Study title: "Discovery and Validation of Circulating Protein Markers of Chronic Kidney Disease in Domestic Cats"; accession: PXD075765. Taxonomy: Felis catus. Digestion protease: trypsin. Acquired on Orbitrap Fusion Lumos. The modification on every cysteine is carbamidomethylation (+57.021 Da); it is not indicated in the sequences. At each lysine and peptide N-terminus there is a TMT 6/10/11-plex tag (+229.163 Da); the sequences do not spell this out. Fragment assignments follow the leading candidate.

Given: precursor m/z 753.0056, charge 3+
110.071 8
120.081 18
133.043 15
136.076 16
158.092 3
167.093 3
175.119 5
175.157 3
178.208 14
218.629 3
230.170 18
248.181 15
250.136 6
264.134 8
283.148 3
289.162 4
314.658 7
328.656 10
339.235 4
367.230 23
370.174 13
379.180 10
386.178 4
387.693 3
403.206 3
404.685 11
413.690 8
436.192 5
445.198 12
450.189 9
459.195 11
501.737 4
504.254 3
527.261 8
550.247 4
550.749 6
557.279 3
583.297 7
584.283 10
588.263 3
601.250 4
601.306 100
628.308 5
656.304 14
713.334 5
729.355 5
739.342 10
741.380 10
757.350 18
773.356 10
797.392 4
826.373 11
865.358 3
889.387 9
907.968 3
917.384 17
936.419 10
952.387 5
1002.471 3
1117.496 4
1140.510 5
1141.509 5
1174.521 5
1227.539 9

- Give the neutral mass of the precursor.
  2255.995 Da [(m/z − 1.00728) × 3].

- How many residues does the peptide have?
  Number of residues: 18.

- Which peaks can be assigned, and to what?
  175.119 = y1 +R, 289.162 = y3 +GG, 403.206 = y4 +N, 504.254 = y5 +T, 601.306 = y6 +P, 773.356 = y8 +GD, 936.419 = y9 +Y, 1140.510 = y11 +GF, 1227.539 = y12 +S, 367.230 = b1 +H, 527.261 = b2 +C, 264.134 = b2++, 656.304 = b3 +E, 328.656 = b3++, 757.350 = b4 +T, 379.180 = b4++, 917.384 = b5 +C, 459.195 = b5++, 1117.496 = b7 +IS, 1174.521 = b8 +G, 158.092 = y1-NH3, 386.178 = y4-NH3, 583.297 = y6-H2O, 584.283 = y6-NH3, 739.342 = b4-H2O, 370.174 = b4-H2O++, 450.189 = b5-H2O++, 550.247 = b7-H2O++, 339.235 = a1, 628.308 = a3, 729.355 = a4, 889.387 = a5, 110.071 = H immonium, 120.081 = F immonium, 133.043 = C(cam) immonium, 136.076 = Y immonium, 230.170 = intact tag, 1141.509 = y11 isotope

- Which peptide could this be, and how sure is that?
  HCETCISGFYGDPTNGGR
Confidence: 99%

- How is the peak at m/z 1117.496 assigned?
  You are looking at b7 at m/z 1117.496, which corresponds to the first 7 residues (HCETCIS), charge 1+.

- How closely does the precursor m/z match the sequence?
  The calculated m/z equals 753.0036; accordingly, the error equals +2.6 ppm.

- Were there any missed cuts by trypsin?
  Zero missed sites.

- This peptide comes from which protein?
  Attractin (ATRN, A0ABI7Y719), residues 1077 to 1094.